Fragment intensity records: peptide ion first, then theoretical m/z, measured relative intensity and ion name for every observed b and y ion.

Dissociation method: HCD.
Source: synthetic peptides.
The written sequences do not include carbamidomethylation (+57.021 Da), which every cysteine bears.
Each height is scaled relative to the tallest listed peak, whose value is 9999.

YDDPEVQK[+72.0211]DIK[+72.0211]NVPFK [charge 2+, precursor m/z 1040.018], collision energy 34
<peaks>
147.113 = 6215 "y1"
279.098 = 1124 "b2"
294.181 = 2903 "y2"
391.234 = 9999 "y3"
394.124 = 2303 "b3"
620.220 = 1404 "b5"
804.461 = 1571 "y6"
917.545 = 1196 "y7"
1032.572 = 1533 "y8"
</peaks>

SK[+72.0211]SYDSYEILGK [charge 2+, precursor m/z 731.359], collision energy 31
<peaks>
147.113 = 1456 "y1"
204.134 = 4582 "y2"
288.155 = 9999 "b2"
317.218 = 4619 "y3"
375.187 = 4138 "b3"
430.302 = 2167 "y4"
516.711 = 427 "b8++"
538.251 = 305 "b4"
559.345 = 1214 "y5"
653.278 = 356 "b5"
687.843 = 301 "y11++"
722.408 = 2313 "y6"
809.440 = 1694 "y7"
903.373 = 404 "b7"
924.467 = 987 "y8"
1032.416 = 288 "b8"
1087.531 = 3381 "y9"
1145.500 = 138 "b9"
1174.563 = 9794 "y10"
1374.679 = 87 "y11"
</peaks>

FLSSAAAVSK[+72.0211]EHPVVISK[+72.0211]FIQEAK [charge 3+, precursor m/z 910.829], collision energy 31
<peaks>
147.113 = 1249 "y1"
218.150 = 2680 "y2"
261.160 = 9999 "b2"
347.193 = 2112 "y3"
348.192 = 1958 "b3"
368.205 = 24 "y6++"
435.224 = 660 "b4"
475.251 = 2103 "y4"
506.261 = 936 "b5"
577.298 = 973 "b6"
582.301 = 51 "b11++"
588.335 = 1229 "y5"
648.335 = 1096 "b7"
667.390 = 39 "y11++"
715.916 = 397 "y12++"
735.404 = 1197 "y6"
784.446 = 493 "y13++"
834.436 = 338 "b9"
848.967 = 530 "y14++"
898.483 = 319 "b17++"
935.520 = 243 "y7"
949.025 = 949 "y15++"
992.541 = 4174 "y16++"
998.541 = 501 "b18++"
1022.552 = 884 "y8"
1034.552 = 134 "b10"
1042.075 = 4428 "y17++"
1077.594 = 4672 "y18++"
1113.112 = 6303 "y19++"
1128.617 = 198 "b20++"
1135.636 = 1183 "y9"
1148.631 = 1741 "y20++"
1192.147 = 1280 "y21++"
1192.647 = 2048 "b21++"
1234.704 = 901 "y10"
1235.663 = 9032 "y22++"
1292.687 = 380 "b23++"
1333.773 = 336 "y11"
1430.825 = 5829 "y12"
1567.884 = 1234 "y13"
1696.927 = 133 "y14"
1708.927 = 304 "b16"
1795.959 = 24 "b17"
1897.043 = 56 "y15"
1984.075 = 363 "y16"
</peaks>

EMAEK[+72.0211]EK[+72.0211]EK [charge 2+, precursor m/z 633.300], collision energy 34
<peaks>
147.113 = 4245 "y1"
261.090 = 2499 "b2"
276.155 = 1972 "y2"
332.127 = 511 "b3"
403.219 = 1210 "y5++"
467.740 = 488 "y6++"
476.271 = 5385 "y3"
503.259 = 603 "y7++"
568.779 = 322 "y8++"
605.314 = 6191 "y4"
805.430 = 9628 "y5"
934.473 = 5341 "y6"
1005.510 = 9999 "y7"
1136.550 = 503 "y8"
</peaks>

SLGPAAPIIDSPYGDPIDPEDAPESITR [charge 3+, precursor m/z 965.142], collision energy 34
<peaks>
175.119 = 8573 "y1"
201.123 = 2175 "b2"
258.145 = 1156 "b3"
276.167 = 752 "y2"
426.235 = 971 "b5"
476.283 = 1534 "y4"
497.272 = 1214 "b6"
557.772 = 1465 "y10++"
702.378 = 3952 "y6"
773.415 = 3447 "y7"
888.442 = 1499 "y8"
1114.537 = 9999 "y10"
1229.564 = 1775 "y11"
1439.701 = 1369 "y13"
</peaks>

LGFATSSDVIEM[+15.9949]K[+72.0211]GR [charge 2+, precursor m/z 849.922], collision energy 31
<peaks>
171.113 = 2086 "b2"
175.119 = 9999 "y1"
232.140 = 5844 "y2"
318.181 = 2907 "b3"
432.257 = 459 "y3"
490.266 = 206 "b5"
579.292 = 1297 "y4"
605.293 = 1067 "y10++"
691.335 = 2871 "y12++"
708.334 = 1514 "y5"
734.355 = 1832 "b13++"
793.380 = 589 "y14++"
821.419 = 1277 "y6"
878.425 = 601 "b9"
1035.514 = 2362 "y8"
1122.546 = 1373 "y9"
1209.578 = 2368 "y10"
1310.626 = 148 "y11"
1381.663 = 1379 "y12"
</peaks>

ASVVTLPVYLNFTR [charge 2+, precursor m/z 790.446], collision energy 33
<peaks>
159.076 = 147 "b2"
175.119 = 462 "y1"
258.145 = 721 "b3"
276.167 = 104 "y2"
357.213 = 236 "b4"
423.235 = 115 "y3"
458.261 = 233 "b5"
505.277 = 235 "y8++"
537.278 = 203 "y4"
571.345 = 48 "b6"
650.362 = 286 "y5"
813.425 = 547 "y6"
912.494 = 240 "y7"
1009.547 = 9999 "y8"
1122.631 = 1269 "y9"
1223.678 = 2676 "y10"
1322.747 = 638 "y11"
</peaks>

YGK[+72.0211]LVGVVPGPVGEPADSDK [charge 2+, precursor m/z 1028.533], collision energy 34
<peaks>
147.113 = 1887 "y1"
349.172 = 1210 "y3"
421.208 = 9716 "b3"
534.292 = 1150 "b4"
632.289 = 9999 "y6"
633.361 = 1050 "b5"
712.893 = 999 "b14++"
789.451 = 2181 "b7"
818.353 = 1601 "y8"
854.451 = 1197 "b17++"
1014.474 = 2455 "y10"
1071.495 = 1786 "y11"
1168.548 = 8974 "y12"
1267.616 = 2043 "y13"
</peaks>

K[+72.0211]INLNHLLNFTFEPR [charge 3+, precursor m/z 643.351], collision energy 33
<peaks>
175.119 = 3025 "y1"
272.172 = 6288 "y2"
314.207 = 987 "b2"
396.722 = 2445 "b6++"
401.214 = 862 "y3"
428.250 = 711 "b3"
453.264 = 774 "b7++"
541.334 = 654 "b4"
548.283 = 2268 "y4"
637.338 = 1826 "y10++"
649.330 = 2052 "y5"
655.377 = 1141 "b5"
792.436 = 7724 "b6"
796.399 = 1959 "y6"
807.923 = 2707 "y13++"
910.442 = 5165 "y7"
1023.526 = 5541 "y8"
1136.610 = 9999 "y9"
1273.669 = 3928 "y10"
</peaks>

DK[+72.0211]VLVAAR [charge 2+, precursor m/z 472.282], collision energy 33
<peaks>
175.119 = 4045 "y1"
246.156 = 783 "y2"
316.150 = 6327 "b2"
317.193 = 1728 "y3"
415.219 = 1764 "b3"
416.262 = 3100 "y4"
528.303 = 152 "b4"
529.346 = 9911 "y5"
628.414 = 9999 "y6"
</peaks>

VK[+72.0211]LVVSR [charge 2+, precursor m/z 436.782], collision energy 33
<peaks>
175.119 = 1922 "y1"
262.151 = 574 "y2"
300.192 = 1787 "b2"
361.219 = 1345 "y3"
387.248 = 372 "y6++"
413.276 = 771 "b3"
460.288 = 3523 "y4"
573.372 = 9999 "y5"
773.488 = 3149 "y6"
</peaks>

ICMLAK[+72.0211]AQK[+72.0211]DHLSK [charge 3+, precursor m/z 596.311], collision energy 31
<peaks>
147.113 = 4021 "y1"
234.145 = 4357 "y2"
242.648 = 513 "y4++"
347.229 = 1781 "y3"
400.219 = 1279 "y6++"
464.248 = 470 "y7++"
484.288 = 3271 "y4"
494.751 = 42 "b8++"
499.767 = 981 "y8++"
518.247 = 123 "b4"
594.809 = 1208 "b9++"
599.315 = 3061 "y5"
599.825 = 3347 "y9++"
635.344 = 4213 "y10++"
691.886 = 2323 "y11++"
757.406 = 3737 "y12++"
777.394 = 674 "b12++"
799.431 = 4072 "y6"
820.910 = 724 "b13++"
927.489 = 3393 "y7"
998.527 = 9999 "y8"
1198.643 = 3000 "y9"
1269.680 = 3112 "y10"
1382.764 = 1227 "y11"
</peaks>

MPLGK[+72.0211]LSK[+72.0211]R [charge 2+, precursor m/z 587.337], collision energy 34
<peaks>
175.119 = 3337 "y1"
229.101 = 1206 "b2"
342.185 = 2522 "b3"
399.206 = 487 "b4"
462.267 = 2402 "y3"
473.290 = 515 "y7++"
521.816 = 6830 "y8++"
575.351 = 3803 "y4"
775.467 = 1141 "y5"
832.489 = 9999 "y6"
945.573 = 6835 "y7"
1042.625 = 3149 "y8"
</peaks>